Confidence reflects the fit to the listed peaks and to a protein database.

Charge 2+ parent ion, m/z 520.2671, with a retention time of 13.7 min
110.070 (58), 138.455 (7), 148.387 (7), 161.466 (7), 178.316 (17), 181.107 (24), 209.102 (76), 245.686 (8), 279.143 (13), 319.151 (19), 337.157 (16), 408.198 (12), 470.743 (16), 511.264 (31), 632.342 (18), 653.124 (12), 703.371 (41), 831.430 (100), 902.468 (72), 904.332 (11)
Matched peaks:
632.342  y6
703.371  y7 +A
831.430  y8 +Q
902.468  y9 +A
209.102  b2 +HA
337.157  b3 +Q
408.198  b4 +A
319.151  b3-18
181.107  a2
511.264  precursor-18^2
110.070  immonium H
Plausible peptides:
1. HAQAGAELSR - highly likely, 90%
Calculated monoisotopic mass: 1038.5207 Da
Precursor mass error: -1.0 ppm
Backbone bonds with an ion: 4 of 9
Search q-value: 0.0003
Residues the ladder does not order: G5-R10

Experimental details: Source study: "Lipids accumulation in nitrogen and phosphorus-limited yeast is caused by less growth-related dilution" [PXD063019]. Species listed for the study: Yarrowia lipolytica and Rhodotorula toruloides. Experimental condition: strain: IFO0880; material: cells; method: label-free data-dependent acquisition, Orbitrap Fusion Lumos. The digesting enzyme was trypsin. The peptide ions were fragmented by HCD.